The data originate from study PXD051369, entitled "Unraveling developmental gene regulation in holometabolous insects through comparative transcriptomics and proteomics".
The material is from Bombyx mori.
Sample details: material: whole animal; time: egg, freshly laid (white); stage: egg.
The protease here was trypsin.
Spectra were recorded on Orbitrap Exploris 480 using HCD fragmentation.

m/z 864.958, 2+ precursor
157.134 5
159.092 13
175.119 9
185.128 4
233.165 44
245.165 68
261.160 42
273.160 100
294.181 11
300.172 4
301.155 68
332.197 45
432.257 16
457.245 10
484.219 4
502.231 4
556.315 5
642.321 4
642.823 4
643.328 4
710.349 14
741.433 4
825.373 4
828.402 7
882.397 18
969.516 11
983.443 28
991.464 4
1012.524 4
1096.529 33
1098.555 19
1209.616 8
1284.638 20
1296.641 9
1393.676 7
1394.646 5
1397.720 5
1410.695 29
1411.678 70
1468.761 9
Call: FIALWENNK(+57.02)VYFK [90%]
Mods: carbamidomethylation on K9
Molecular formula: C85H121N19O20
Monoisotopic mass: 1727.9035 Da
Share of listed intensity explained: 32%
Backbone bonds with an ion: 9 of 12
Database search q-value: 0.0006
Measured neutral mass: 1727.901 Da
Order taken from the database: F1-I2, F12-K13
Explained peaks:
159.09 → imm(W)
233.17 → a2+
261.16 → b2+
294.18 → y2+
332.20 → b3+
457.25 → y3+
556.32 → y4+
642.82 → y9++
643.33 → y9++ iso1
741.43 → y5+
969.52 → y7+
1098.56 → y8+
1284.64 → y9+
1397.72 → y10+
1468.76 → y11+